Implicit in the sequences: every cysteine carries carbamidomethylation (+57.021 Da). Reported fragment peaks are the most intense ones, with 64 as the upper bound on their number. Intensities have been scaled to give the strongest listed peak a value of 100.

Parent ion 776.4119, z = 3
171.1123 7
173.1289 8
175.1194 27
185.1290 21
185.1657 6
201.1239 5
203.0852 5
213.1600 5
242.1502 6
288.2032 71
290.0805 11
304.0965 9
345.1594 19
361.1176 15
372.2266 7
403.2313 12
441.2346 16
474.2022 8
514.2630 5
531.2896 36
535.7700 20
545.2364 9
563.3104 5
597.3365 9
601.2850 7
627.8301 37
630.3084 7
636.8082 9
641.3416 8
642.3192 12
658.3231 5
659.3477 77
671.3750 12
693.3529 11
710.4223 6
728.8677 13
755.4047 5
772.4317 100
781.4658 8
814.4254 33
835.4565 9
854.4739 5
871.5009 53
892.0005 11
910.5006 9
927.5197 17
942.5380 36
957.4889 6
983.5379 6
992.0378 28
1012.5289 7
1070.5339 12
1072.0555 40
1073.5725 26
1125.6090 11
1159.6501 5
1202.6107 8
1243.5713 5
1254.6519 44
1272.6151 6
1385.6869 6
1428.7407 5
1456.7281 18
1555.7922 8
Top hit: ALCEALRPTLEMAVLQQDLR, 0.99
Modified residues: only the fixed ones
Calculated mass: 2326.2137 Da
Share of listed intensity explained: 85%
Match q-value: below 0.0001
Order not fixed by the main ion series: A1-L2, P8-T9
Ion assignments:
171.11	AV internal
175.12	y1+
185.13	b2+
185.17	VL-CO internal
203.09	MA internal
213.16	VL internal
242.15	LQ internal
288.20	y2+
290.08	CE internal
345.16	b3+
361.12	CEA internal
403.23	y3+
441.23	PTLE internal
474.20	b4+
514.26	y4-NH3+
531.29	y4+
545.24	b5+
563.31	b10++
627.83	b11++
641.34	y5-H2O+
642.32	y5-NH3+
658.32	b6+
659.35	y5+
693.35	b12++
728.87	b13++
755.40	y6-NH3+
772.43	y6+
814.43	b7+
835.46	y14++
854.47	y7-NH3+
871.50	y7+
892.00	y15++
927.52	y16++
942.54	y8+
992.04	y17++
1012.53	b9+
1072.06	y18++
1073.57	y9+
1125.61	b10+
1202.61	y10+
1254.65	b11+
1385.69	b12+
1428.74	a13+
1456.73	b13+
1555.79	b14+

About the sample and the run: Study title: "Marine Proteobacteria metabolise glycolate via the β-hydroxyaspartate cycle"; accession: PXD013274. Organism: Paracoccus denitrificans PD1222. The study asks how marine Proteobacteria assimilate glyoxylate derived from glycolate, and proposes the β-hydroxyaspartate cycle. The proteome of Paracoccus denitrificans grown on glycolate was compared with growth on succinate, with four replicate cultures per carbon source. The sample: strain: PD1222; material: cells; time: mid-exponential phase; extract: SDS lysate, tryptic peptides (SP3). Cleavage enzyme: trypsin. Spectra from Q Exactive.